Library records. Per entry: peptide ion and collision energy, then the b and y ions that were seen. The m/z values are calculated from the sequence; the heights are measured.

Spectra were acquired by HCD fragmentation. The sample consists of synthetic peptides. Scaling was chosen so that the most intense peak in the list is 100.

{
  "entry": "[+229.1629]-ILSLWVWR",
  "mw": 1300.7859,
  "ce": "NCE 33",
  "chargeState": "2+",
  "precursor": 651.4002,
  "mz": [175.119, 343.254, 361.198, 456.338, 543.370, 656.454, 842.534, 846.462, 941.602, 959.546, 1127.682],
  "intensity": [100, 72, 9, 33, 32, 62, 77, 40, 93, 71, 27],
  "ion": ["y1", "b1", "y2", "b2", "b3", "b4", "b5", "y6", "b6", "y7", "b7"]
}

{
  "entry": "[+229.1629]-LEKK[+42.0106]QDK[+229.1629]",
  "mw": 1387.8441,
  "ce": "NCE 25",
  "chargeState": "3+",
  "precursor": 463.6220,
  "mz": [300.700, 310.184, 376.276, 385.752, 395.237, 449.782, 459.285, 491.303, 507.295, 600.392, 619.361, 770.497, 789.467],
  "intensity": [6, 7, 41, 41, 29, 31, 2, 100, 14, 24, 66, 10, 6],
  "ion": ["b3²⁺", "y3²⁺", "y1", "b4²⁺", "y4²⁺", "b5²⁺", "y5²⁺", "y2", "b6²⁺", "b3", "y3", "b4", "y4"]
}

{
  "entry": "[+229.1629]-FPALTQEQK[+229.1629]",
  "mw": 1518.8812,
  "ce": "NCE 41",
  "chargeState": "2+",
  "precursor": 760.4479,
  "mz": [376.276, 377.239, 474.291, 504.334, 545.328, 633.377, 658.413, 759.460, 761.435, 862.483, 887.519, 975.567, 1016.561, 1046.604, 1143.657],
  "intensity": [46, 100, 16, 45, 38, 30, 19, 9, 19, 25, 5, 9, 4, 6, 24],
  "ion": ["y1", "b1", "b2", "y2", "b3", "y3", "b4", "b5", "y4", "y5", "b6", "y6", "b7", "y7", "y8"]
}

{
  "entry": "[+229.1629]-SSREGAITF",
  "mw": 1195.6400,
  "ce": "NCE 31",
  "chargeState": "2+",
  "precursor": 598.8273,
  "mz": [166.086, 267.134, 317.202, 345.193, 373.703, 409.222, 465.764, 508.277, 516.288, 560.335, 793.420, 817.437, 880.452, 930.521, 1031.568],
  "intensity": [26, 66, 6, 17, 3, 23, 51, 6, 100, 3, 3, 14, 9, 26, 6],
  "ion": ["y1", "y2", "b1", "b4²⁺", "b5²⁺", "b6²⁺", "b7²⁺", "y5", "b8²⁺", "b3", "y7", "b6", "y8", "b7", "b8"]
}

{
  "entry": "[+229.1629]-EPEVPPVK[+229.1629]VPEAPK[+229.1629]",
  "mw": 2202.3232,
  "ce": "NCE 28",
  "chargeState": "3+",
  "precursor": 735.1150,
  "mz": [359.213, 376.276, 385.734, 473.328, 544.366, 585.308, 613.897, 667.908, 684.377, 711.958, 717.442, 760.484, 770.461, 810.018, 830.490, 866.008, 869.529, 923.066, 977.551],
  "intensity": [58, 9, 4, 24, 17, 13, 12, 52, 34, 6, 100, 75, 74, 15, 8, 10, 9, 50, 3],
  "ion": ["b1", "y1", "y5²⁺", "y2", "y3", "b3", "y7²⁺", "b8²⁺", "b4", "y9²⁺", "b9²⁺", "y10²⁺", "y5", "y11²⁺", "b11²⁺", "b12²⁺", "y6", "y13²⁺", "b7"]
}

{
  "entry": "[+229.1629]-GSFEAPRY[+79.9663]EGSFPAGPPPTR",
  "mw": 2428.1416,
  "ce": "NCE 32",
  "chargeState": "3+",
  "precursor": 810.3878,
  "mz": [175.119, 284.166, 287.192, 373.219, 374.224, 396.722, 470.272, 487.766, 521.292, 567.325, 609.281, 624.346, 650.335, 673.803, 695.383, 702.313, 721.372, 745.829, 792.436, 806.369, 819.364, 854.896, 867.890, 890.414, 903.409, 931.919, 939.505, 980.446, 1026.537, 1028.470, 1028.972, 1071.986, 1083.558, 1128.022, 1212.601, 1455.630, 1637.720],
  "intensity": [37, 4, 8, 8, 10, 27, 21, 22, 10, 45, 4, 41, 78, 38, 15, 13, 50, 16, 100, 13, 68, 25, 9, 75, 27, 59, 10, 9, 6, 4, 6, 5, 20, 14, 5, 5, 4],
  "ion": ["y1", "y5²⁺", "b1", "y3", "b2", "y8²⁺", "y4", "b7²⁺", "b3", "y5", "b8²⁺", "y6", "b4", "b9²⁺", "y7", "b10²⁺", "b5", "b11²⁺", "y8", "y14²⁺", "b12²⁺", "y15²⁺", "b13²⁺", "y16²⁺", "b14²⁺", "b15²⁺", "y9", "b16²⁺", "y10", "y18²⁺", "b17²⁺", "y19²⁺", "y11", "b19²⁺", "y12", "y13", "b12"]
}

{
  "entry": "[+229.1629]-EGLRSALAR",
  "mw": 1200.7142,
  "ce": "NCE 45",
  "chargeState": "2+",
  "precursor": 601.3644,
  "mz": [175.119, 246.156, 343.213, 359.213, 386.729, 416.234, 422.262, 430.277, 478.790, 514.309, 517.309, 529.318, 685.419, 772.451, 843.489, 956.573],
  "intensity": [100, 9, 9, 17, 4, 11, 20, 8, 7, 7, 16, 18, 4, 5, 7, 10],
  "ion": ["y1", "y2", "b4²⁺", "b1", "b5²⁺", "b2", "y8²⁺", "y4", "b7²⁺", "b8²⁺", "y5", "b3", "b4", "b5", "b6", "b7"]
}

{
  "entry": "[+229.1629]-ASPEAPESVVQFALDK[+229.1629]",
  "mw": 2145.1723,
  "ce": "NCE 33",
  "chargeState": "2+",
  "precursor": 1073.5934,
  "mz": [301.207, 376.276, 388.239, 491.303, 604.387, 614.335, 675.424, 685.372, 731.411, 766.930, 782.425, 822.492, 879.977, 911.467, 923.493, 950.551, 998.499, 1049.619, 1097.568, 1148.688, 1196.636, 1235.720, 1324.695, 1461.815, 1471.763, 1532.852, 1542.800, 1758.948, 1770.911],
  "intensity": [32, 100, 67, 21, 18, 38, 18, 51, 3, 2, 1, 15, 4, 7, 3, 11, 5, 12, 8, 2, 7, 5, 5, 16, 3, 4, 2, 4, 3],
  "ion": ["b1", "y1", "b2", "y2", "y3", "b4", "y4", "b5", "y11²⁺", "y12²⁺", "b6", "y5", "y14²⁺", "b7", "y15²⁺", "y6", "b8", "y7", "b9", "y8", "b10", "y9", "b11", "y11", "b12", "y12", "b13", "y14", "b15"]
}

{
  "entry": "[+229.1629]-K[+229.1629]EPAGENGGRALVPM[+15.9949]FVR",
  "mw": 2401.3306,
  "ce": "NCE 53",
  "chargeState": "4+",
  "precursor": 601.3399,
  "mz": [175.119, 274.187, 294.218, 358.739, 407.265, 421.256, 442.784, 471.295, 485.609, 509.288, 535.816, 546.982, 587.428, 592.837, 621.348, 649.859, 716.471, 727.909],
  "intensity": [100, 9, 13, 20, 6, 9, 9, 11, 12, 5, 10, 3, 9, 8, 7, 8, 6, 5],
  "ion": ["y1", "y2", "b1²⁺", "b2²⁺", "b3²⁺", "y3", "b4²⁺", "b5²⁺", "b10³⁺", "b11³⁺", "b6²⁺", "b12³⁺", "b1", "b7²⁺", "b8²⁺", "b9²⁺", "b2", "b10²⁺"]
}

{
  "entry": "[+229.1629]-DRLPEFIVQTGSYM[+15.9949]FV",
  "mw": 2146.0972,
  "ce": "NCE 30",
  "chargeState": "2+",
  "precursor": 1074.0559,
  "mz": [265.155, 345.197, 412.190, 501.298, 600.353, 614.382, 664.382, 714.906, 719.307, 743.417, 786.933, 820.355, 840.478, 868.464, 941.982, 948.413, 987.546, 1015.516, 1047.482, 1100.630, 1199.699, 1327.757, 1428.805, 1485.826, 1533.729, 1572.858, 1735.922],
  "intensity": [9, 16, 18, 11, 11, 14, 16, 13, 5, 11, 44, 8, 16, 54, 100, 6, 10, 35, 5, 24, 30, 24, 10, 8, 6, 8, 6],
  "ion": ["y2", "b1", "y3", "b2", "b8²⁺", "b3", "b9²⁺", "b10²⁺", "y6", "b11²⁺", "b12²⁺", "y7", "b5", "b13²⁺", "b14²⁺", "y8", "b6", "b15²⁺", "y9", "b7", "b8", "b9", "b10", "b11", "y13", "b12", "b13"]
}

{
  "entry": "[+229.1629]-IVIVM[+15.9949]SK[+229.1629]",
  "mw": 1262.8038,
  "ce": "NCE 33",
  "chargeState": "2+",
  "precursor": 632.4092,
  "mz": [343.254, 355.209, 376.276, 442.323, 461.286, 463.308, 555.407, 610.343, 654.475, 709.412, 801.511, 822.496, 888.543, 921.564],
  "intensity": [100, 1, 21, 78, 1, 25, 59, 15, 33, 16, 4, 12, 1, 14],
  "ion": ["b1", "y4²⁺", "y1", "b2", "y6²⁺", "y2", "b3", "y3", "b4", "y4", "b5", "y5", "b6", "y6"]
}

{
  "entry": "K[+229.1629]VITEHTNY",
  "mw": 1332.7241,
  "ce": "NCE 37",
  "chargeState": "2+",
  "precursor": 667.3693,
  "mz": [182.081, 296.124, 336.236, 397.172, 457.334, 469.287, 519.811, 534.231, 570.418, 576.832, 671.465, 800.508, 937.567],
  "intensity": [4, 1, 5, 1, 41, 23, 17, 6, 38, 8, 32, 100, 4],
  "ion": ["y1", "y2", "b4²⁺", "y3", "b2", "b6²⁺", "b7²⁺", "y4", "b3", "b8²⁺", "b4", "b5", "b6"]
}

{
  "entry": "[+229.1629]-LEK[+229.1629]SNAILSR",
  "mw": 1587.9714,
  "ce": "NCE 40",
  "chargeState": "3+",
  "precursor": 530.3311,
  "mz": [175.119, 262.151, 343.254, 375.235, 415.281, 458.797, 472.297, 488.319, 515.818, 551.337, 559.356, 607.879, 623.869, 664.421, 673.399, 707.937, 760.431, 1030.630, 1101.667],
  "intensity": [95, 20, 21, 9, 10, 11, 15, 14, 72, 100, 28, 48, 18, 12, 11, 28, 15, 3, 4],
  "ion": ["y1", "y2", "b1", "y3", "b3²⁺", "b4²⁺", "b2", "y4", "b5²⁺", "b6²⁺", "y5", "b7²⁺", "y9²⁺", "b8²⁺", "y6", "b9²⁺", "y7", "b5", "b6"]
}

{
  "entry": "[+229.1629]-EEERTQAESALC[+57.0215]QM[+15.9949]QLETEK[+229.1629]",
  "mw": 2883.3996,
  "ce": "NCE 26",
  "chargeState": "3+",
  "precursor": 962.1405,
  "mz": [376.276, 488.255, 505.318, 562.297, 601.796, 606.366, 680.831, 706.342, 735.409, 737.373, 817.388, 848.493, 881.417, 954.935, 976.551, 1018.964, 1075.506, 1123.587, 1140.028, 1190.552, 1199.083, 1255.073],
  "intensity": [51, 14, 24, 18, 57, 93, 21, 18, 100, 50, 26, 50, 48, 30, 27, 34, 50, 16, 27, 12, 15, 24],
  "ion": ["y1", "b2", "y2", "y7²⁺", "b8²⁺", "y3", "b10²⁺", "y9²⁺", "y4", "b11²⁺", "b12²⁺", "y5", "b13²⁺", "b14²⁺", "y6", "b15²⁺", "b16²⁺", "y7", "b17²⁺", "b18²⁺", "y18²⁺", "b19²⁺"]
}